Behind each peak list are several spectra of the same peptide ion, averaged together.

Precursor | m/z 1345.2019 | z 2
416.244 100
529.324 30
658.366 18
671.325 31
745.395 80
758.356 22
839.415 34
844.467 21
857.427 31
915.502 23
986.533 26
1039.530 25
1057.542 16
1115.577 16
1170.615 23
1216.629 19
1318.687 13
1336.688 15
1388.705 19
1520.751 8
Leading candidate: TALQDAASVSLLMATTEAAVSELPATK (prob. 99%)
Modified residues: none; Residues the ladder does not order: T1-A7, S10-L11, A14-T15, P24-K27
Peak identities:
416.244  y4
745.395  y7
839.415  b9-H2O
671.325  b7
857.427  b9
529.324  y5
986.533  y10
1039.530  b11-H2O
1170.615  b12
915.502  y9
758.356  b8
844.467  y8
1388.705  y14
1216.629  y12
658.366  y6
1057.542  b11
1115.577  y11
1336.688  precursor-NH3++

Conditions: The biological material was derived from Zea mays. Fragmentation = CID.